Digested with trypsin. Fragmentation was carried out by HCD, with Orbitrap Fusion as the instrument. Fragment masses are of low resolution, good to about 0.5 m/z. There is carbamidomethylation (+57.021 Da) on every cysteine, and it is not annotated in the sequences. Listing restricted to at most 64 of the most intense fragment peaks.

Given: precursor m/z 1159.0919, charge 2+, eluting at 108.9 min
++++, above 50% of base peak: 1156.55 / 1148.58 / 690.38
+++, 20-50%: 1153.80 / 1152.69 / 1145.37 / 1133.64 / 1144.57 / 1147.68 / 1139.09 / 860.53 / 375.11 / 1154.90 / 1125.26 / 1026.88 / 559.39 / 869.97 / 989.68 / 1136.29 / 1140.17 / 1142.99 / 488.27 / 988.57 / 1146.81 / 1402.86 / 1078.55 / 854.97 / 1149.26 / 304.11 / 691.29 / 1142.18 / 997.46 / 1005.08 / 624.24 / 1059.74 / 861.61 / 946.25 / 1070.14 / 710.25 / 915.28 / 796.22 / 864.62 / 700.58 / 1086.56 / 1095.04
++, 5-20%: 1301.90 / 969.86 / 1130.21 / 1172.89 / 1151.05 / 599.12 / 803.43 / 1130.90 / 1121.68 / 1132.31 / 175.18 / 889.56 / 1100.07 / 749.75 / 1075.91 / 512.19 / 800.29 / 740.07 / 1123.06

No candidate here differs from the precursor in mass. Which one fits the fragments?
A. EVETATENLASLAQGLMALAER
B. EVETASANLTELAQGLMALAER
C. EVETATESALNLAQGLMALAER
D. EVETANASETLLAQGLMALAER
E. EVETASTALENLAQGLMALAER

B; EVETASANLTELAQGLMALAER. Looking at matched b and y ions, we get 13 for A, 16 for B, 14 for C, 13 for D and 14 for E.

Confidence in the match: very strong
Identified fragments:
175.18,y1
304.11,y2
375.11,y3
488.27,y4
512.19,b5-H2O
559.39,y5
690.38,y6
691.29,y6 isotope
803.43,y7
860.53,y8
861.61,y8 isotope
988.57,y9
1059.74,y10
1402.86,y13